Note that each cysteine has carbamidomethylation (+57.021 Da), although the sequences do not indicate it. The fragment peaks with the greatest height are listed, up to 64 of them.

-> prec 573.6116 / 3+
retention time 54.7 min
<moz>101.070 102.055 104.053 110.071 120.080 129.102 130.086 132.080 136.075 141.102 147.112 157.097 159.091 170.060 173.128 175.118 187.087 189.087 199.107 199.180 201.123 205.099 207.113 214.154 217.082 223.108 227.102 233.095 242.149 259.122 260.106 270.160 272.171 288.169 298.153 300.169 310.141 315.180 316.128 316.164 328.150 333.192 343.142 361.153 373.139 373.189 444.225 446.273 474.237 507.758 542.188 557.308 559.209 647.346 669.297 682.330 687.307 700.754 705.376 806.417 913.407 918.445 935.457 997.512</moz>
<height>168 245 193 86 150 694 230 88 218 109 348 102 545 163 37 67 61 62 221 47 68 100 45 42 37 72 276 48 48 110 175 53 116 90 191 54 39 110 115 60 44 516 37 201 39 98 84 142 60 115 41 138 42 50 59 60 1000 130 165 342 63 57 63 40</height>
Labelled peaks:
147.112 y1 +K
333.192 y2 +W
446.273 y3 +L
705.376 y5 +MQ
806.417 y6 +T
935.457 y7 +E
315.180 b2 +KW
444.225 b3 +E
687.307 b6 +AGD
913.407 b8 +PE
129.102 y1-H2O
130.086 y1-NH3
316.164 y2-NH3
557.308 y4-NH3
918.445 y7-NH3
507.758 y8-H2O²⁺
298.153 b2-NH3
669.297 b6-H2O
199.107 internal PE-CO
205.099 internal TM-CO
214.154 internal QL-CO
227.102 internal PE
233.095 internal TM
242.149 internal QL
260.106 internal MQ
300.169 internal LW
310.141 internal PET-H2O
316.128 internal WE
328.150 internal PET
343.142 internal TMQ-H2O
361.153 internal TMQ
373.189 internal MQL
474.237 internal TMQL
101.070 imm Q
102.055 imm E
104.053 imm M
159.091 imm W
Likeliest peptide: KWEAGDPETMQLWK, probability 0.99
Molecular formula: C78H115N19O23S
From protein: Arginine--tRNA ligase (argS, A0AA87TEW0)
Position in protein: 230-243
Precursor neutral mass: 1717.813 Da
Stretches of unproven order: K1-W2, A4-D6, M10-Q11

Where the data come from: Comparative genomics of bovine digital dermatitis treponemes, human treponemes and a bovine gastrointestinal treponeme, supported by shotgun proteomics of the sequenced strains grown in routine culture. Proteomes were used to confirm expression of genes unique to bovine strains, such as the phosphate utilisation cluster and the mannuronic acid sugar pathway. Sample conditions: material: cell pellet. Proteolysis: trypsin. The instrument used was Q Exactive.